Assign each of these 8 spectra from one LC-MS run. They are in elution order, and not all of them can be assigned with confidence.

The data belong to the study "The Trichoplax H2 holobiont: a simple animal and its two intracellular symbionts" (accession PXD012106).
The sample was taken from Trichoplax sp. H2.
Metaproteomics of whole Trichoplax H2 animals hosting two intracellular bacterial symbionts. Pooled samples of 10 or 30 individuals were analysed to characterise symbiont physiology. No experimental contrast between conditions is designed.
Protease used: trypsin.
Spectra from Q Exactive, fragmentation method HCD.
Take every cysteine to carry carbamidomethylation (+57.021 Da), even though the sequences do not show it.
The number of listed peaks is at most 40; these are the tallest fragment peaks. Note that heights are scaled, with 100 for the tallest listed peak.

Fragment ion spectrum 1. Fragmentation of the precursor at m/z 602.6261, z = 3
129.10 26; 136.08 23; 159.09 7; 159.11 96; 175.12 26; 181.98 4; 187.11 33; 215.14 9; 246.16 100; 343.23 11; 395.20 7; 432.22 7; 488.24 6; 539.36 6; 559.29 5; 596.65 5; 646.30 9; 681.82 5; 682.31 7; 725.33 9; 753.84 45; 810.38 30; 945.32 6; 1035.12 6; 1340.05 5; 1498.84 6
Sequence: unassigned
Observed mass: 1804.856 Da

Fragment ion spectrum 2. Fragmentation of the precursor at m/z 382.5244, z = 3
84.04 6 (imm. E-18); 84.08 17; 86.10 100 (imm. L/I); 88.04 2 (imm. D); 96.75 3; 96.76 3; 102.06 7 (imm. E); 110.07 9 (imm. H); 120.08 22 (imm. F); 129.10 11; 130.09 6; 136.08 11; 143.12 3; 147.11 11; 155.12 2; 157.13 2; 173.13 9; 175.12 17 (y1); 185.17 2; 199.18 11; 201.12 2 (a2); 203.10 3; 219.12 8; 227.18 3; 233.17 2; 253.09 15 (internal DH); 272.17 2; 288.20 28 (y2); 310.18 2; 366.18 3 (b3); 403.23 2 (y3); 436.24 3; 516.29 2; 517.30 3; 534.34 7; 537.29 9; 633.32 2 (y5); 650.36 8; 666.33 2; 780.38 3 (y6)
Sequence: LDHFETDIR - 0.75
Observed mass: 1144.551 Da

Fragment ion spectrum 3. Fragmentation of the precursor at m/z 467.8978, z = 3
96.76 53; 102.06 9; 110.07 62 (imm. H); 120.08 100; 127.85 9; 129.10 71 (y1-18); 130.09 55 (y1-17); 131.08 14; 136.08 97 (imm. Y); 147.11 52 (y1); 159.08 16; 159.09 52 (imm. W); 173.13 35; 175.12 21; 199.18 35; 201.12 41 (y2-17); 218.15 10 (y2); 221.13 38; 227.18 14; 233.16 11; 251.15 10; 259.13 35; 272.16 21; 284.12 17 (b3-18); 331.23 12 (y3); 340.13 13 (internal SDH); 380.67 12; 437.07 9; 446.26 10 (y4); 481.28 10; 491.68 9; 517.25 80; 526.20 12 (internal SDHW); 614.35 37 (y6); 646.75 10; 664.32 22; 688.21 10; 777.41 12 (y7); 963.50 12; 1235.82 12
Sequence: VSDHWYPADLAK - 0.99
Calculated monoisotopic mass: 1400.6725 Da; Bond coverage: 6 of 11; Observed mass: 1400.672 Da

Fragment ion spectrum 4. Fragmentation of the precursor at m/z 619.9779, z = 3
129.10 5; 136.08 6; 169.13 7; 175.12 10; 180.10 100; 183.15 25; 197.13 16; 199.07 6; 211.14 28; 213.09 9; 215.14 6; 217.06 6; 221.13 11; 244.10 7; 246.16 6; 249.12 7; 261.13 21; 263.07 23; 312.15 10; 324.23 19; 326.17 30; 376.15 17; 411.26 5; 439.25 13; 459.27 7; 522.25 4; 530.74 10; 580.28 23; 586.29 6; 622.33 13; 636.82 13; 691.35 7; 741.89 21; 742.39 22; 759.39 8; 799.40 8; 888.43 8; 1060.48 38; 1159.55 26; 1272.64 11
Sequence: unidentified
Observed mass: 1856.912 Da

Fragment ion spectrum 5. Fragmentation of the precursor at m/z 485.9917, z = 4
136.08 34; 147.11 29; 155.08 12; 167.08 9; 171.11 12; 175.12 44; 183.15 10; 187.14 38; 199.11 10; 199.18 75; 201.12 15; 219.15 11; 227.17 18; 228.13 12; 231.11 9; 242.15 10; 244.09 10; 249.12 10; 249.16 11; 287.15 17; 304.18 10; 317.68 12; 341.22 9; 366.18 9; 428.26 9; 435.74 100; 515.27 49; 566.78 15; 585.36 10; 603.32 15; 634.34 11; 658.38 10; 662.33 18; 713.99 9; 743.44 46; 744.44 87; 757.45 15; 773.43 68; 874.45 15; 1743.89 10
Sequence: not identified
Observed mass: 1939.938 Da

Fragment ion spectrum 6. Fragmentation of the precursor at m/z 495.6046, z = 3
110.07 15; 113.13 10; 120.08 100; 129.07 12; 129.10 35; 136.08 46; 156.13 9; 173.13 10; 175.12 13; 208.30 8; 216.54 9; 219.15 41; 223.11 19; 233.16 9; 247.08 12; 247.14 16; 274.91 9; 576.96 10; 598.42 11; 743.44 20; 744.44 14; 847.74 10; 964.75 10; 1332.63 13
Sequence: unassigned
Observed mass: 1483.792 Da

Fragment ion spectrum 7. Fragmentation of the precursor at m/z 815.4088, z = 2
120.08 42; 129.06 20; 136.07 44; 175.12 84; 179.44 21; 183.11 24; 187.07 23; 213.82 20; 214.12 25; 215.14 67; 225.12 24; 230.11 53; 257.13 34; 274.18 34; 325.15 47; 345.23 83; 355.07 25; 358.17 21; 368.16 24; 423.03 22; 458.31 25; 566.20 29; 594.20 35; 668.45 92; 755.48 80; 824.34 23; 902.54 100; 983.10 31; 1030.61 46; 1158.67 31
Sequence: no peptide assigned
Observed mass: 1628.803 Da

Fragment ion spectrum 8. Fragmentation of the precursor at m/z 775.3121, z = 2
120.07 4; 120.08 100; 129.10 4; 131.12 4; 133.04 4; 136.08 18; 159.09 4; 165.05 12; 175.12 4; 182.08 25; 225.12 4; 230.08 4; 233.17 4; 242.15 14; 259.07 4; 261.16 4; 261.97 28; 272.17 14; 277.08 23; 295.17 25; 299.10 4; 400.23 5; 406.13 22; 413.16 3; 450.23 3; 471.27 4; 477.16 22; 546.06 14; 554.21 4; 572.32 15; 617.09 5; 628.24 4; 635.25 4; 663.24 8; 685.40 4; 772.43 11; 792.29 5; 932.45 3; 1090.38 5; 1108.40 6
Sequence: no reliable match
Observed mass: 1548.610 Da